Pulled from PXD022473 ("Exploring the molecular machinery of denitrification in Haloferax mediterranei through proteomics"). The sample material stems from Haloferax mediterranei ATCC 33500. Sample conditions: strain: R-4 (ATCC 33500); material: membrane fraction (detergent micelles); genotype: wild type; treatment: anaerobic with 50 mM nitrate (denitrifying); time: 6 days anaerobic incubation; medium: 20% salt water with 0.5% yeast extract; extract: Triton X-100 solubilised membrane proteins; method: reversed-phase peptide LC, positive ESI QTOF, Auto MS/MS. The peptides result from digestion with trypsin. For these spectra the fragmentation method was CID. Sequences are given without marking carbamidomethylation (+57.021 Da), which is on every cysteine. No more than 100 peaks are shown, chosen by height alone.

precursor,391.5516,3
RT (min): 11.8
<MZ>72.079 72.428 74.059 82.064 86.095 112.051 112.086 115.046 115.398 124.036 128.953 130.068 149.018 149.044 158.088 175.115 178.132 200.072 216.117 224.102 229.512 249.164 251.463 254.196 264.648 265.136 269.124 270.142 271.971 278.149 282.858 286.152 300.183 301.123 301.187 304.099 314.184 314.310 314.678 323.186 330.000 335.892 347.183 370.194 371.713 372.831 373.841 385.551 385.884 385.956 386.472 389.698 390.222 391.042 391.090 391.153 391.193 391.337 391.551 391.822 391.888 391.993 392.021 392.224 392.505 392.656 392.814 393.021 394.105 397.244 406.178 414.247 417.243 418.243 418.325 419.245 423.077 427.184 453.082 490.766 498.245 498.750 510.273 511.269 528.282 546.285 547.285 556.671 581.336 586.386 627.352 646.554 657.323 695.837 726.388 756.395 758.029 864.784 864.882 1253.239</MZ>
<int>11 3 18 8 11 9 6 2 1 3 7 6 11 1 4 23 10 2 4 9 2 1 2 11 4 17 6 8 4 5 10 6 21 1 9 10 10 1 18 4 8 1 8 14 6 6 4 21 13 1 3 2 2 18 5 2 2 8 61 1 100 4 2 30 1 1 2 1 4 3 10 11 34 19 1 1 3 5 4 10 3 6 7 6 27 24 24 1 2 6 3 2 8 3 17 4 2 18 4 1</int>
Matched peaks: 72.079 (imm. V), 86.095 (imm. L/I), 112.086 (imm. R-NH3), 175.115 (y(1)), 264.648 (b(4)(2+)), 265.136 (y(4)-NH3(2+)), 286.152 (y(2)-H2O), 314.184 (b(5)(2+)), 323.186 (y(5)(2+)), 370.194 (b(6)-NH3(2+)), 385.551 (precursor-H2O(3+)), 385.884 (precursor-H2O(3+) iso1), 391.551 (precursor(3+)), 414.247 (b(3)), 417.243 (y(3)), 418.243 (y(3) iso1), 419.245 (y(3) iso2), 490.766 (b(8)-H2O(2+)), 510.273 (b(4)-H2O), 511.269 (b(4)-NH3), 528.282 (b(4)), 546.285 (y(4)), 627.352 (b(5)), 756.395 (b(6))
Best candidate: RKENVEIER
Estimated probability: 0.95
Lower-ranked matches: none
Mods: none; Theoretical neutral mass: 1171.6309 Da; Precursor error: +1.7 ppm; Bonds covered: 5 of 8; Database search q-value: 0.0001; Protein match: GTP-binding protein (gbp3, I3R8Y6); Protein positions: 68-76; Species: Haloferax mediterranei; Order not shown by the fragments: R1-E3, I7-E8